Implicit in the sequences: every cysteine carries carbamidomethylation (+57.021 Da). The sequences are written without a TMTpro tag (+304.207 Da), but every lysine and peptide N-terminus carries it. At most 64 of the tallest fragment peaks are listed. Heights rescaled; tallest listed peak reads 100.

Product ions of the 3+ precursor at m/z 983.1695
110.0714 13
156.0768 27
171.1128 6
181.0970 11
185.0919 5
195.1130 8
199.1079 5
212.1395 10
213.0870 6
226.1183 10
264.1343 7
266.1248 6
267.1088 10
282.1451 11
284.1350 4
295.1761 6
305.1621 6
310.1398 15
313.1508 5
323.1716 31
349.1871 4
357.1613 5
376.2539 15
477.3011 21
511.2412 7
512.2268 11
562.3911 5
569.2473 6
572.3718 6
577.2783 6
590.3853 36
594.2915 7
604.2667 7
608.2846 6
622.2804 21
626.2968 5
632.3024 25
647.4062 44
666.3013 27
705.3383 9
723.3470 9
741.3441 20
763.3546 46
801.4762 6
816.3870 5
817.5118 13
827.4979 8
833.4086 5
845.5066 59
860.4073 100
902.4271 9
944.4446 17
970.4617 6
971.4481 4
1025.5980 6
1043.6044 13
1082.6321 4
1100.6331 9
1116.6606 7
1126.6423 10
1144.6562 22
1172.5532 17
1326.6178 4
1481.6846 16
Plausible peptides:
* ATLGPTPTTPPQPPDPSQPPPGPMQH	confident
Modifications: only the fixed ones; Calculated monoisotopic mass: 2946.4870 Da; Error: -0.1 ppm; Intensity explained: 86%; From protein: E3 ubiquitin-protein ligase PPP1R11 (PPP1R11, O60927)
Ion assignments:
110.0714 13 imm. H
156.0768 27 y1
171.1128 6 int LG
181.0970 11 int PT-H2O
185.0919 5 int PS
195.1130 8 int PP
199.1079 5 int PT
212.1395 10 unknown
213.0870 6 int PD
226.1183 10 int PQ
264.1343 7 unknown
266.1248 6 y2-H2O
267.1088 10 y2-NH3
282.1451 11 unknown
284.1350 4 y2
295.1761 6 unknown
305.1621 6 unknown
310.1398 15 int PPD
313.1508 5 int PSQ
323.1716 31 int PPQ
349.1871 4 int PPPG
357.1613 5 int PMQ
376.2539 15 b1
477.3011 21 b2
511.2412 7 unknown
512.2268 11 y4
562.3911 5 a3
569.2473 6 y5
572.3718 6 b3-H2O
577.2783 6 int PPPGPM
590.3853 36 b3
594.2915 7 unknown
604.2667 7 unknown
608.2846 6 int PPGPMQ
622.2804 21 int PPDPSQ
626.2968 5 unknown
632.3024 25 int PPQPPD
647.4062 44 b4
666.3013 27 y6
705.3383 9 unknown
723.3470 9 unknown
741.3441 20 y14++
763.3546 46 y7
801.4762 6 unknown
816.3870 5 unknown
817.5118 13 a6
827.4979 8 b6-H2O
833.4086 5 unknown
845.5066 59 b6
860.4073 100 y8
902.4271 9 y17++
944.4446 17 y18-NH3++
970.4617 6 unknown
971.4481 4 y9-NH3
1025.5980 6 b8-H2O
1043.6044 13 b8
1082.6321 4 unknown
1100.6331 9 unknown
1116.6606 7 a9
1126.6423 10 b9-H2O
1144.6562 22 b9
1172.5532 17 y11
1326.6178 4 unknown
1481.6846 16 y14

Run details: Source organism: Homo sapiens. Conditions of this sample: material: cells. The protease used was trypsin. The fragmentation method was HCD.